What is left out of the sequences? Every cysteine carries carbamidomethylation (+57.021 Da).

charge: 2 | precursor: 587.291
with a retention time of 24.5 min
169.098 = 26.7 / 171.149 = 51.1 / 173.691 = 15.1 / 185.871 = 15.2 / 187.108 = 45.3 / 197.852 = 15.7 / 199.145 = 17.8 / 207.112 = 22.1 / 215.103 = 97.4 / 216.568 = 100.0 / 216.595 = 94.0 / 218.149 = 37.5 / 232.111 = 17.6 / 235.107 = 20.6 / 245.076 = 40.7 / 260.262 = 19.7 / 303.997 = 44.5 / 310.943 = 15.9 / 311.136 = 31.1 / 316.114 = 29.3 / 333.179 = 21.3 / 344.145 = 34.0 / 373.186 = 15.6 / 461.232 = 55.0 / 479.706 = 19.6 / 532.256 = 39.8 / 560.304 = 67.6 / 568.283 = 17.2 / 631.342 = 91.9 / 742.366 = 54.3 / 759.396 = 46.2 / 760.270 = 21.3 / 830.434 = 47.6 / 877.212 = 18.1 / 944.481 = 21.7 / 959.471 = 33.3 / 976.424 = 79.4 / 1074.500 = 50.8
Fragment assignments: 218.149 y(2) +AK, 333.179 y(3) +D, 461.232 y(4) +Q, 560.304 y(5) +V, 631.342 y(6) +A, 759.396 y(7) +Q, 830.434 y(8) +A, 959.471 y(9) +E, 1074.500 y(10) +D, 215.103 b(2) +VD, 344.145 b(3) +E, 742.366 y(7)-NH3, 187.108 a(2), 245.076 int. DE, 316.114 int. DEA
Suggested sequence: VDEAQAVQDAK
Conf.: secure
Next best: n/a
PTMs: none; Bond coverage: 9 of 10; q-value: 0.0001; Taxon: Danio rerio; Observed mass: 1172.567 Da

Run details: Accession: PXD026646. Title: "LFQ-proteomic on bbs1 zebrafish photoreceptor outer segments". Organism(s): Danio rerio. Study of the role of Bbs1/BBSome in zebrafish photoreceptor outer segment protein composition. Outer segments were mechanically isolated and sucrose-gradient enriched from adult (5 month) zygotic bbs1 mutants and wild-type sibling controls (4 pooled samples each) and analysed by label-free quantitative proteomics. Sample details: material: photoreceptor outer segments (retina); genotype: bbs1 knockout; time: adult, 5 months; extract: sucrose gradient enriched outer segments. Enzyme used for proteolysis: trypsin. Mass spectrometer: Q Exactive HF. Fragmentation method: HCD.